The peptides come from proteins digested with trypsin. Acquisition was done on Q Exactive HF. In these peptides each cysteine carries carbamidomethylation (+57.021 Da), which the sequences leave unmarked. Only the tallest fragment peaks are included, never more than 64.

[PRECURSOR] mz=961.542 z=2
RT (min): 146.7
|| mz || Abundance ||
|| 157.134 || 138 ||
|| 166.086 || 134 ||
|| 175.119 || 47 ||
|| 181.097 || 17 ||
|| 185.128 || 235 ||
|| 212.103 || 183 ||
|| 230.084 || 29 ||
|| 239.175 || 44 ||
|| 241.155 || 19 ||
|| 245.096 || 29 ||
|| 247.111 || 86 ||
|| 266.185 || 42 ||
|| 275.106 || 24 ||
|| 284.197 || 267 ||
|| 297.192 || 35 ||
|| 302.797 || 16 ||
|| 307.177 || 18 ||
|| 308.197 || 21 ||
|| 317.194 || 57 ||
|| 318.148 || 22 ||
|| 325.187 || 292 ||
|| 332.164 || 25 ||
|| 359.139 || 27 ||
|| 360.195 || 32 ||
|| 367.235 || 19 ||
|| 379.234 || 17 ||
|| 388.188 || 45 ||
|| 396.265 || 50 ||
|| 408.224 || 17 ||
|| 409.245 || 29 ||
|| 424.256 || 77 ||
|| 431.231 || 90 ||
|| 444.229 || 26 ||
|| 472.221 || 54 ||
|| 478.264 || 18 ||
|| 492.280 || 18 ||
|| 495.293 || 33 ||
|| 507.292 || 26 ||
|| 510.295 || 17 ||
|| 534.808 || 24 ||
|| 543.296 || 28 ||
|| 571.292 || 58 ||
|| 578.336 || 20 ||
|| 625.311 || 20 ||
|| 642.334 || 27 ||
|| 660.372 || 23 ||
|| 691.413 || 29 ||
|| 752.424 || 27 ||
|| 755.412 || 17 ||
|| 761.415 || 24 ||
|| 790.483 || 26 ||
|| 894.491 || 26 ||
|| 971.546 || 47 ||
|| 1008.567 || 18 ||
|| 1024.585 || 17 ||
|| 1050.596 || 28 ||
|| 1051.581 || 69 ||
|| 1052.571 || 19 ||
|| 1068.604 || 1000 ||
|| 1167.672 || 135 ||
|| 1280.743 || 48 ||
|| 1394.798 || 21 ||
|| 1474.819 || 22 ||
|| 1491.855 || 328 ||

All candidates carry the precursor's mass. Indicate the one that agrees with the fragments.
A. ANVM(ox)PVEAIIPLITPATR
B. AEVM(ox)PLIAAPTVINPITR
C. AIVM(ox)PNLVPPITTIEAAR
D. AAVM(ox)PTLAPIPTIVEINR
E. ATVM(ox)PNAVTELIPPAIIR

Chosen: C (AIVM(ox)PNLVPPITTIEAAR).

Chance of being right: 0.99
Annotation: 157.134 a2, 175.119 y1, 185.128 b2, 212.103 internal PN, 245.096 internal M(ox)P, 247.111 internal VM(ox), 266.185 b3-H2O, 284.197 b3, 308.197 internal PPI, 317.194 y3, 325.187 internal PNL, 359.139 internal M(ox)PN, 360.195 internal IVM(ox), 367.235 b4-CH4SO, 409.245 internal PPIT, 424.256 internal PNLV, 431.231 b4, 472.221 internal M(ox)PNL, 510.295 internal PPITT, 534.808 y10^2+, 642.334 b6, 660.372 y6, 691.413 b7-CH4SO, 755.412 b7, 761.415 y7, 790.483 b8-CH4SO, 971.546 y9, 1050.596 y10-H2O, 1051.581 y10-NH3, 1068.604 y10, 1167.672 y11, 1280.743 y12, 1394.798 y13, 1474.819 y14-NH3, 1491.855 y14